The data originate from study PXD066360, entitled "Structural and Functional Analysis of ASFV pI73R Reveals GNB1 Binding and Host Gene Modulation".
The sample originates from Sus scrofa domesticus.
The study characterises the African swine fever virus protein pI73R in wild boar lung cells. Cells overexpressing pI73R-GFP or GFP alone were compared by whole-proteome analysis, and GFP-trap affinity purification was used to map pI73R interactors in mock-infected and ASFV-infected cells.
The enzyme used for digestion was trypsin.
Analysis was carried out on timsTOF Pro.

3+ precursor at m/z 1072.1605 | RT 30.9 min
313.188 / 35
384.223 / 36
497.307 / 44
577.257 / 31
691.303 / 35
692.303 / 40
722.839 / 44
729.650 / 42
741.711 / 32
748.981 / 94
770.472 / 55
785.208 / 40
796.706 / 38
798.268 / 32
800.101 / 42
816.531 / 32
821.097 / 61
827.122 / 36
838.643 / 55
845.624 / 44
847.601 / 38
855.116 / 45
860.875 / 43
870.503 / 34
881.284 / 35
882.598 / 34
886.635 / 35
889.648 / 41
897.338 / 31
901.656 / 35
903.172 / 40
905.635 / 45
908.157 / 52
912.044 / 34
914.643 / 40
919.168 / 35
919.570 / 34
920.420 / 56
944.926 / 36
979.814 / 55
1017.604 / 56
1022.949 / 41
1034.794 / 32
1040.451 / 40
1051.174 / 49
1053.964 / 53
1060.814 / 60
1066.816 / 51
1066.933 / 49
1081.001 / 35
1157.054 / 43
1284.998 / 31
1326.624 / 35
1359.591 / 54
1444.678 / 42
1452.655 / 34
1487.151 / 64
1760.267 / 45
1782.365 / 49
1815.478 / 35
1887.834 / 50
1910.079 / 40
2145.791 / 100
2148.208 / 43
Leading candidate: LQAALDDEEAGGRPAM(ox)EPGNGSLDLGGDSAER [fairly high]
PTMs: oxidation on M16; Formula: C129H208N40O54S; Calculated mass: 3213.4480 Da; Share of listed intensity explained: 18%; Backbone bonds with an ion: 9 of 31; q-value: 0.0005; Precursor neutral mass: 3213.460 Da; Residues whose order the peaks leave open: L1-Q2, D6-R13, P14-A15, M16-E17, P18-L25, D28-R32
Peak labels: b3 (313.188); b4 (384.223); b5 (497.307); y5 (577.257); y7 (691.303); y15^2+ (722.839); y17^2+ (860.875); y19^2+ (944.926); b13 (1326.624); y27^2+ (1359.591); y15 (1444.678); y30^2+ (1487.151)